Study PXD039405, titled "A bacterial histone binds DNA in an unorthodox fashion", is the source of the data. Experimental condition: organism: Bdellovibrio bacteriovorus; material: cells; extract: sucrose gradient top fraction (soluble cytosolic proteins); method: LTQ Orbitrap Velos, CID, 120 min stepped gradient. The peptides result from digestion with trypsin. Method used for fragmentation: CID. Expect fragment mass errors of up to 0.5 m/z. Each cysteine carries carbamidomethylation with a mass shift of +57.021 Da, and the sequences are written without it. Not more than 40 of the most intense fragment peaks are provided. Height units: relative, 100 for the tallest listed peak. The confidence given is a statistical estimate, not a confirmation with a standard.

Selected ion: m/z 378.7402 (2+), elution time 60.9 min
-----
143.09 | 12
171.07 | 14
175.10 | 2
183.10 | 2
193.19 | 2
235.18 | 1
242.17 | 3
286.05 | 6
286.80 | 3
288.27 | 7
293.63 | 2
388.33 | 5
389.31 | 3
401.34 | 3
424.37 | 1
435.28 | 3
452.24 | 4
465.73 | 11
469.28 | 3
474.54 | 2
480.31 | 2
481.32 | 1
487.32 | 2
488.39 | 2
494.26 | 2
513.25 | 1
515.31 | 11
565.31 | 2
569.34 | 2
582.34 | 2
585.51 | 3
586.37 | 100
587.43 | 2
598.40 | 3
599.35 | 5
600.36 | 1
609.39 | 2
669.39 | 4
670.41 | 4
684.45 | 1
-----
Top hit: AVANLLR (firm)
Modified residues: none
Formula: C33H61N11O9
Share of listed intensity explained: 70%
Bond coverage: 5 of 6
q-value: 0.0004
Protein: Acetyl-CoA acetyltransferase (B9G79_08785, A0A1Z3N869)
Protein positions: 314-320
Organism: Bdellovibrio bacteriovorus
Assignments:
-----
143.09 | 12 "a(2)"
171.07 | 14 "b(2)"
175.10 | 2 "y(1)"
183.10 | 2 "?"
193.19 | 2 "?"
235.18 | 1 "?"
242.17 | 3 "b(3)"
286.05 | 6 "?"
286.80 | 3 "?"
288.27 | 7 "y(2)"
293.63 | 2 "y(5)(2+)"
388.33 | 5 "?"
389.31 | 3 "?"
401.34 | 3 "y(3)"
424.37 | 1 "?"
435.28 | 3 "?"
452.24 | 4 "b(5)-NH3"
465.73 | 11 "?"
469.28 | 3 "b(5)"
474.54 | 2 "?"
480.31 | 2 "?"
481.32 | 1 "?"
487.32 | 2 "?"
488.39 | 2 "?"
494.26 | 2 "?"
513.25 | 1 "?"
515.31 | 11 "y(4)"
565.31 | 2 "b(6)-NH3"
569.34 | 2 "?"
582.34 | 2 "b(6)"
585.51 | 3 "?"
586.37 | 100 "y(5)"
587.43 | 2 "y(5) M+1"
598.40 | 3 "?"
599.35 | 5 "?"
600.36 | 1 "?"
609.39 | 2 "?"
669.39 | 4 "?"
670.41 | 4 "?"
684.45 | 1 "?"
-----